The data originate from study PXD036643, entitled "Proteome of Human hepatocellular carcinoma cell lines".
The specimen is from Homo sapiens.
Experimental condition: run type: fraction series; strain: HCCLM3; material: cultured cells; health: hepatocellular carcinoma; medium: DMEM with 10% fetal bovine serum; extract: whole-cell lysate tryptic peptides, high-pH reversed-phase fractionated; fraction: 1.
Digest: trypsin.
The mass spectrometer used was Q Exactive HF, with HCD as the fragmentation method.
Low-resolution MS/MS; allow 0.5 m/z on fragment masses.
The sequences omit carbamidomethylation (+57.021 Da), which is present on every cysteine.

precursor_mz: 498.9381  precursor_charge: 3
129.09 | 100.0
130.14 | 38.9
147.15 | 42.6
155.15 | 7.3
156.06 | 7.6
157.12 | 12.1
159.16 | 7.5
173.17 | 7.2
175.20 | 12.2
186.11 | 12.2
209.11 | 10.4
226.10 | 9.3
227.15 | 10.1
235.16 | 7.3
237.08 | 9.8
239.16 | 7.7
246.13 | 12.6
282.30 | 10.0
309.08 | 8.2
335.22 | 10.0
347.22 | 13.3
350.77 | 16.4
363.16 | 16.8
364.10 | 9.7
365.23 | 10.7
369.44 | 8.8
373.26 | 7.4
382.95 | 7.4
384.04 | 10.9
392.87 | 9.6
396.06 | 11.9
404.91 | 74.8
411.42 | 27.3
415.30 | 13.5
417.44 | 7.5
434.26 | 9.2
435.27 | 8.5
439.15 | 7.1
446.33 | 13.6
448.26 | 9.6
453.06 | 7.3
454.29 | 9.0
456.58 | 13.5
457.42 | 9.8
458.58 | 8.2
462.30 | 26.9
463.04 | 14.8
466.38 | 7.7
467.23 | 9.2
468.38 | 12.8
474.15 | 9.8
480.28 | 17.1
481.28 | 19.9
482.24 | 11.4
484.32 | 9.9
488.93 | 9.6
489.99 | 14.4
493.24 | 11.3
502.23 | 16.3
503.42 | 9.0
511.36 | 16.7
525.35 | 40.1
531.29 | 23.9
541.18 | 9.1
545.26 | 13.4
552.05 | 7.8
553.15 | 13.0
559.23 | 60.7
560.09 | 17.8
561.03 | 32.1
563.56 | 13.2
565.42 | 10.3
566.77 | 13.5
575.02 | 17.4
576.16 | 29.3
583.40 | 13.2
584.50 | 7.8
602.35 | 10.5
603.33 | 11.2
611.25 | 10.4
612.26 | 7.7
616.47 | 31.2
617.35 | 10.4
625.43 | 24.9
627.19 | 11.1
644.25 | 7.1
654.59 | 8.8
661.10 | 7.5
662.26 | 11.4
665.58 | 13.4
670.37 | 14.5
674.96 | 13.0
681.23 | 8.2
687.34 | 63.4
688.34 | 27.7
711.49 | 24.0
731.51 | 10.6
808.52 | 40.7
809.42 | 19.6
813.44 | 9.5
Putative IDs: {"REESGKPGAHVTVK": 0.99}
Mods: none
Theoretical neutral mass: 1493.7950 Da
Share of listed intensity explained: 43%
Observed mass: 1493.792 Da
Fragment assignments: {"147.15": "y1", "246.13": "y2", "347.22": "y3", "446.33": "y4", "583.40": "y5", "711.49": "y7", "808.52": "y8", "404.91": "y8²⁺", "415.30": "b3", "502.23": "b4", "559.23": "b5", "687.34": "b6", "392.87": "b7²⁺", "525.35": "b10²⁺", "575.02": "b11²⁺", "625.43": "b12²⁺", "674.96": "b13²⁺", "565.42": "y5-H2O", "616.47": "b12-H2O²⁺", "129.09": "y1-H2O or a1", "560.09": "b5 iso1", "688.34": "b6 iso1", "809.42": "y8 iso1"}